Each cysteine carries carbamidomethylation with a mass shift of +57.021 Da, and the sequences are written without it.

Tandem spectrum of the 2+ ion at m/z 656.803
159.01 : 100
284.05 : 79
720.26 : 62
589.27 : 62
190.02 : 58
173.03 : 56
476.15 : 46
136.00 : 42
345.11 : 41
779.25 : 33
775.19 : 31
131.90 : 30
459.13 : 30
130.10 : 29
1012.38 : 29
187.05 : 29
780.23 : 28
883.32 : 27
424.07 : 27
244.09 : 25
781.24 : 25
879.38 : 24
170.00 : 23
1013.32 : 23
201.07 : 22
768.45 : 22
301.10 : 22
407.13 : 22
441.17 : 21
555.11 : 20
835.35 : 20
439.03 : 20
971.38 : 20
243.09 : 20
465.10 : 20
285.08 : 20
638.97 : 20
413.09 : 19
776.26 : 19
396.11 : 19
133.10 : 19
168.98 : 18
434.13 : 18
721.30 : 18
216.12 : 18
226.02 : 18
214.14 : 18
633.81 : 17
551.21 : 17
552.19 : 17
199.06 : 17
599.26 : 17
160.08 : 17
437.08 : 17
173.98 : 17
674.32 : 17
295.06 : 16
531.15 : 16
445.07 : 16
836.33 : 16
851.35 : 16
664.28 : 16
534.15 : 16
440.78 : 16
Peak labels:
- 476.15: y4+
- 589.27: y5+
- 295.06: y5++
- 720.26: y6+
- 883.32: y7+
- 1012.38: y8+
- 301.10: b2+
- 345.11: y3-NH3+
- 459.13: y4-NH3+
- 284.05: b2-NH3+
- 413.09: b3-NH3+
- 136.00: immonium Y
- 721.30: y6+ iso1
- 1013.32: y8+ iso1
ID: WNEYMLNQSK
Match confidence: high
Modifications: none
Molecular formula: C58H85N15O18S
Calculated monoisotopic mass: 1311.5918 Da
Explained intensity: 30%
Cleavages seen: 5 of 9
Protein's organism: Trichodesmium erythraeum
Residues the ladder does not order: W1-N2, N7-K10

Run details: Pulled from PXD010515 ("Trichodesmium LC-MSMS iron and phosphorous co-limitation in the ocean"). The sample comes from Trichodesmium erythraeum IMS101. Sample conditions: strain: IMS101. The protease used was trypsin. Which instrument? Orbitrap Fusion. Fragment tolerance: 0.5 m/z.